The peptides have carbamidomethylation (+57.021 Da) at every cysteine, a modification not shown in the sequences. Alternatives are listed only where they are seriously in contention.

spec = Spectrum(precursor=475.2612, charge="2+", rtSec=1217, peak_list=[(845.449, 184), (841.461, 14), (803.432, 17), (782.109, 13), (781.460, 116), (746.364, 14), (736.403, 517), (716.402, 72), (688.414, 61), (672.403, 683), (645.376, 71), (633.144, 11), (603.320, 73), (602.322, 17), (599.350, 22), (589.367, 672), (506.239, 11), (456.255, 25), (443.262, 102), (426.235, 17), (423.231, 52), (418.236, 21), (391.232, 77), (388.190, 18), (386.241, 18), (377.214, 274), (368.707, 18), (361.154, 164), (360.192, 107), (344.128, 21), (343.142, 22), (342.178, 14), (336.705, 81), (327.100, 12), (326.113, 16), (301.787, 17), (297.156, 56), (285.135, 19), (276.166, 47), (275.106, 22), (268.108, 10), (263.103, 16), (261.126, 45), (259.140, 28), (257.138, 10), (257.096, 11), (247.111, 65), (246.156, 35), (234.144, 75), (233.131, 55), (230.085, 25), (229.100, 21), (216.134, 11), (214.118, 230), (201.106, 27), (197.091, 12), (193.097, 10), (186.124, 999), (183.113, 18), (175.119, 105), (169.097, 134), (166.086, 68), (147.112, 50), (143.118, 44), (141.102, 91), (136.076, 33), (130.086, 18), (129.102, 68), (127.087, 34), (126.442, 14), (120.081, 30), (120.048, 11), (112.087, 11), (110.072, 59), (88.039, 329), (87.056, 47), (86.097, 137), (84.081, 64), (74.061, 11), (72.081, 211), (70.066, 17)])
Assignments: 186.12 a2 | 672.40 y6-CH4SO | 589.37 y5 | 736.40 y6 | 377.21 y3 | 214.12 b2 | 72.08 imm(V) | 361.15 b3 | 86.10 imm(L/I) | 360.19 internal VM(ox)L | 175.12 y1 | 443.26 p-CH4SO^2 | 336.71 y6-CH4SO^2 | 247.11 internal VM(ox) | 297.16 b3-CH4SO | 233.13 internal M(ox)L-CO | 276.17 y2 | 87.06 a1 | 261.13 internal M(ox)L | 259.14 y2-NH3 | 343.14 b3-H2O | 344.13 b3-NH3 | 418.24 y7^2 | 368.71 y6^2 | 386.24 y7-CH4SO^2 | 197.09 b2-NH3 | 74.06 imm(T) | 112.09 imm(R-NH3)
Peptide: NVM(ox)LVTTR
Probability correct: 99%
Modifications: oxidation on M3; Formula: C39H72N12O13S; Matched intensity: 67%; Backbone bonds with an ion: 6 of 7; Taxon: Sordaria macrospora; Residues the ladder does not order: L4-V5

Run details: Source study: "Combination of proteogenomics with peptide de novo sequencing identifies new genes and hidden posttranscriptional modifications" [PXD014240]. Species: Sordaria macrospora. Experimental condition: strain: R19027 (wild type); genotype: wild type; genome: PRJNA391581; material: mycelium; time: 7 days; medium: BMM liquid medium; method: trypsin digestion, pH 8. Proteolysis was carried out with trypsin.